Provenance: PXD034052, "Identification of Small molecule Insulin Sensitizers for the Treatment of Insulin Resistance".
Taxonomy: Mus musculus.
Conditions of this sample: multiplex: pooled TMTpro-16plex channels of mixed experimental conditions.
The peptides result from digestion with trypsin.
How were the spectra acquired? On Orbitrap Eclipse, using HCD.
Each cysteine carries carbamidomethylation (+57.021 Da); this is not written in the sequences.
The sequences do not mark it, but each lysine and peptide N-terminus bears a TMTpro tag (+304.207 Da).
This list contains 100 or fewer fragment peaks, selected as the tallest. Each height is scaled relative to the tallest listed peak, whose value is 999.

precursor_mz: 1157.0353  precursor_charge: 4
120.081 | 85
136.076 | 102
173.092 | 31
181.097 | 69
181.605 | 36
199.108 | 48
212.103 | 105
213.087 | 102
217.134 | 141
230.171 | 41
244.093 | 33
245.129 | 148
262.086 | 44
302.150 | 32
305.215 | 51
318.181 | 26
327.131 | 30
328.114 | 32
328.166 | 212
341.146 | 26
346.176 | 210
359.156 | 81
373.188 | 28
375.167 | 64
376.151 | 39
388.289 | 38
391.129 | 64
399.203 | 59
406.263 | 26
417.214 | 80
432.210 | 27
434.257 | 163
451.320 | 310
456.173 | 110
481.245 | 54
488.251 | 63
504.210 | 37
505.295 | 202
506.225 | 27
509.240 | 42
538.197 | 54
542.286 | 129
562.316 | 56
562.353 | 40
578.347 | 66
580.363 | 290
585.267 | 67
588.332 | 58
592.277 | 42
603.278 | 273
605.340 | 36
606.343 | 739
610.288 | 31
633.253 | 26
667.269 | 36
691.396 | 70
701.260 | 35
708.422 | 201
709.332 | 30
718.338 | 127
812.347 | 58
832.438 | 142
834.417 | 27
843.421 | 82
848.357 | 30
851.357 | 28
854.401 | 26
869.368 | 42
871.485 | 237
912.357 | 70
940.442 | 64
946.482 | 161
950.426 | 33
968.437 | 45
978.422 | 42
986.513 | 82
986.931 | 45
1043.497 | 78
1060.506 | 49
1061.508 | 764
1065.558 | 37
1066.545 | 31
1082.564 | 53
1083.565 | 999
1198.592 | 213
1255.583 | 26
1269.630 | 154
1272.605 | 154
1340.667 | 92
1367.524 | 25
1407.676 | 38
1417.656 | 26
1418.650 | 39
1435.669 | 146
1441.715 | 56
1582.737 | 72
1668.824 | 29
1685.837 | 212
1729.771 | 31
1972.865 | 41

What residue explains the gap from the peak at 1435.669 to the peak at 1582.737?
Peak-to-peak difference 147.068; matches phenylalanine (F), residue mass 147.068.

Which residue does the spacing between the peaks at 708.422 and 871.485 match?
A difference of 163.063 is observed; it matches tyrosine (Y), residue mass 163.063.

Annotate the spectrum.
451.320 -> y_1 +K | 580.363 -> y_2 +E | 708.422 -> y_3 +Q | 871.485 -> y_4 +Y | 986.513 -> y_5 +D | 1083.565 -> y_6 +P | 542.286 -> y_6(2+) | 1198.592 -> y_7 +D | 1269.630 -> y_8 +A | 1340.667 -> y_9 +A | 1441.715 -> y_10 +T | 1685.837 -> y_12 +PF | 843.421 -> y_12(2+) | 434.257 -> b_1 +E | 505.295 -> b_2 +A | 606.343 -> b_3 +T | 832.438 -> b_5 +PE | 946.482 -> b_6 +N | 1061.508 -> b_7 +D | 1272.605 -> b_9 +PN | 1435.669 -> b_10 +Y | 1582.737 -> b_11 +F | 1729.771 -> b_12 +M(ox) | 1972.865 -> b_14 +NE | 562.353 -> y_2-H2O | 691.396 -> y_3-NH3 | 1065.558 -> y_6-H2O | 1066.545 -> y_6-NH3 | 1668.824 -> y_12-NH3 | 834.417 -> y_12-H2O(2+) | 588.332 -> b_3-H2O | 1043.497 -> b_7-H2O | 1255.583 -> b_9-NH3 | 1417.656 -> b_10-H2O | 1418.650 -> b_10-NH3 | 406.263 -> a_1 | 578.347 -> a_3 | 1407.676 -> a_10 | 173.092 -> internal-AT | 181.097 -> internal-TP-H2O | 199.108 -> internal-TP | 212.103 -> internal-PN | 213.087 -> internal-DP | 217.134 -> internal-PF-CO | 244.093 -> internal-EN | 245.129 -> internal-PF | 262.086 -> internal-M(ox)N | 327.131 -> internal-NDP | 328.114 -> internal-DPD | 328.166 -> internal-PTF-H2O | 341.146 -> internal-PEN | 346.176 -> internal-PTF | 359.156 -> internal-SDGV | 375.167 -> internal-PNY | 376.151 -> internal-PDY | 391.129 -> internal-M(ox)NE | 417.214 -> internal-PFTA | 456.173 -> internal-PEND | 488.251 -> internal-PFTAA | 504.210 -> internal-PDYQ | 509.240 -> internal-PTFY | 538.197 -> internal-FM(ox)NE | 603.278 -> internal-PFTAAD | 610.288 -> internal-PTFYT | 633.253 -> internal-PDYQE | 667.269 -> internal-PENDPN | 120.081 -> immonium F | 136.076 -> immonium Y | 305.215 -> whole tag

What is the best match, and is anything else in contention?
EATPENDPNYFM(ox)NEPTFYTSDGVPFTAADPDYQEK, probability 99%